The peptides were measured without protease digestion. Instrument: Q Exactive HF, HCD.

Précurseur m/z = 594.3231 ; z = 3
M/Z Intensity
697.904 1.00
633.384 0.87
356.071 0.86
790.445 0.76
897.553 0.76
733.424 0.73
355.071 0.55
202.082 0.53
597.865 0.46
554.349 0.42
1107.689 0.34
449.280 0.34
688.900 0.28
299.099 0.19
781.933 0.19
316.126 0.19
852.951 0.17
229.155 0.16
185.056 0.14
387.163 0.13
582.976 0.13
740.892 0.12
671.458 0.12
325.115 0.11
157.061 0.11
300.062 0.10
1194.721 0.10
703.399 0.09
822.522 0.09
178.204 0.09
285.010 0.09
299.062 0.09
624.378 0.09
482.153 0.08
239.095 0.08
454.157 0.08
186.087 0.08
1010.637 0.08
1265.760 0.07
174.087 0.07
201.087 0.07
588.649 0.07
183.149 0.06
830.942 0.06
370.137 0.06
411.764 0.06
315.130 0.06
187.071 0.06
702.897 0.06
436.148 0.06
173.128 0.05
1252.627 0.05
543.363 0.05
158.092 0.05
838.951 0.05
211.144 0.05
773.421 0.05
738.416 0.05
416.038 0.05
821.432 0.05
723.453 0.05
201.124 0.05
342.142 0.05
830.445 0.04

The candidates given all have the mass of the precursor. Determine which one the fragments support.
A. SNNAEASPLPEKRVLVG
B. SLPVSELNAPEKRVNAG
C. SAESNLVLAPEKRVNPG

A

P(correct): 99%
Marked peaks: y5 (543.363); y6 (671.458); y8 (897.553); y8^2 (449.280); y9 (1010.637); y10 (1107.689); y10^2 (554.349); y11 (1194.721); y11^2 (597.865); y12 (1265.760); y12^2 (633.384); y13^2 (697.904); y14^2 (733.424); y15^2 (790.445); b2 (202.082); b3 (316.126); b4 (387.163); y12-H2O^2 (624.378); y13-H2O^2 (688.900); y15-NH3^2 (781.933); y16-NH3^2 (838.951); b2-NH3 (185.056); b3-NH3 (299.099); b4-NH3 (370.137); a2 (174.087); prec-NH3^3 (588.649); internal NA-CO (158.092); internal PL-CO (183.149); internal NA (186.087); internal AE (201.087); internal PL (211.144); internal NAE (315.130); internal PEKRVL (723.453)